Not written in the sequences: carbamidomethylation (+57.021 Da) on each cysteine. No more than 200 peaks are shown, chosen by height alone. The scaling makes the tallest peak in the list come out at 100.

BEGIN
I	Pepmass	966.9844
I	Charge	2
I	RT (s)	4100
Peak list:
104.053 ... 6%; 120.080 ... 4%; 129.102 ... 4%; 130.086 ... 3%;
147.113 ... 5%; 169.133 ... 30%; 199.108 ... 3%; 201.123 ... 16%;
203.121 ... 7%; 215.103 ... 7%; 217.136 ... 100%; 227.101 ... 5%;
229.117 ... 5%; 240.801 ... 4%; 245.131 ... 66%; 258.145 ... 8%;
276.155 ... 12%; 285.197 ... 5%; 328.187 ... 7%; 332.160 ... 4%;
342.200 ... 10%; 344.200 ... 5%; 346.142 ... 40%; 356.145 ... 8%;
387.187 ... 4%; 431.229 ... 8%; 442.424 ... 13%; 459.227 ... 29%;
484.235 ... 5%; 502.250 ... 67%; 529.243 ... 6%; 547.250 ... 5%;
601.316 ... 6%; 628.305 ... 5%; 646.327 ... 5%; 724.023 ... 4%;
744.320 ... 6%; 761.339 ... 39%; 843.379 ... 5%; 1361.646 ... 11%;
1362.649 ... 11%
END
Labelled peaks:
y1 147.113
y2 276.155
y4 502.250
y5 601.316
y12 1361.646
b2 245.131
b3 344.200
b4 459.227
y1-H2O 129.102
y1-NH3 130.086
y2-H2O 258.145
y3-H2O 387.187
y4-H2O 484.235
a2 217.136
a4 431.229
PE-CO internal 199.108
TV internal 201.123
VD internal 215.103
PE internal 227.101
DI internal 229.117
VDI internal 328.187
PFS internal 332.160
MVD internal 346.142
PEE internal 356.145
PFSNT internal 547.250
M immonium 104.053
F immonium 120.080
y12 13C 1362.649
Rank 1: IMVDIPFSNTVDVPEEK
Confidence: almost certain, 99%
Other possibilities: nothing close
Chemical formula: C86H137N19O29S; Precursor error: -0.4 ppm; Share of listed intensity explained: 77%; Bond coverage: 8 of 16; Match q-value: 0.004; Protein match: (R)-2-hydroxyglutaryl-CoA dehydratase subunit alpha (HMPREF9195_01436, A0AA87TGD5); Precursor neutral mass: 1931.954 Da; Termini: one end was not made by the enzyme; Stretches of unproven order: I1-M2, P6-D12, P14-E15

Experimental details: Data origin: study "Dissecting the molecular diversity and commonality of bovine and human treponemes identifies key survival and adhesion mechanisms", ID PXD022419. Digested with trypsin. Tandem mass spectra were obtained on Q Exactive.